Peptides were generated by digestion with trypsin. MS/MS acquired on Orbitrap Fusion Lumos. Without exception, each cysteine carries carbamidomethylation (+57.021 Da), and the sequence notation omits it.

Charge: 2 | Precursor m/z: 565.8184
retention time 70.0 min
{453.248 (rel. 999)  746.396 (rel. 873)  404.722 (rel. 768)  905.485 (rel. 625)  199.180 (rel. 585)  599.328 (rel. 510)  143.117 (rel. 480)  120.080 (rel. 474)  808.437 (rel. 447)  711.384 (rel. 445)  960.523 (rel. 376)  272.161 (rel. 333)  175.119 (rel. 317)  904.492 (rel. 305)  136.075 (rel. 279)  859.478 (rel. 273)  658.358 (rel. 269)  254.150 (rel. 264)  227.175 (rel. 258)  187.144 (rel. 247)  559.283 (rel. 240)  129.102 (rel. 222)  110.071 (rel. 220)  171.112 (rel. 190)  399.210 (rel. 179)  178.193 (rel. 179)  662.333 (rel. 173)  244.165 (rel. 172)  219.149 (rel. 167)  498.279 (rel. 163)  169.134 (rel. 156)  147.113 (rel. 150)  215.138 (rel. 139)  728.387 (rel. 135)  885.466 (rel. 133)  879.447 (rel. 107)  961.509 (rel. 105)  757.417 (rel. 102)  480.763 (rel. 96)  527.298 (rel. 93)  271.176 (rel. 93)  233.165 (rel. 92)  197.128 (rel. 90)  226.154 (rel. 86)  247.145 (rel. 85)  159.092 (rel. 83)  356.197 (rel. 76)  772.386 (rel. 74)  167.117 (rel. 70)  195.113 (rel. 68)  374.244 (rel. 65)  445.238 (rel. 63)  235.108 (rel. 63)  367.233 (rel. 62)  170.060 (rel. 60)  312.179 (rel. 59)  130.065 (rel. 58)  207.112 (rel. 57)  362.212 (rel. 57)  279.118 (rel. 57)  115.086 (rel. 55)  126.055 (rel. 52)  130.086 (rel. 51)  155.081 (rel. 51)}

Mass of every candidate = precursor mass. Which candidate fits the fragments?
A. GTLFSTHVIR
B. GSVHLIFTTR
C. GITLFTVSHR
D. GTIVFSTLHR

C. b and y ions matched: 3 for A, 1 for B, 11 for C and 4 for D.

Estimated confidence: secure
Assigned peaks: 110.07 H immonium | 120.08 F immonium | 143.12 a2 | 171.11 b2 | 175.12 y1 | 244.17 a3 | 254.15 b3-H2O | 272.16 b3 | 312.18 y2 | 367.23 b4-H2O | 399.21 y3 | 480.76 y8²⁺ | 498.28 y4 | 599.33 y5 | 728.39 y6-H2O | 746.40 y6 | 859.48 y7 | 960.52 y8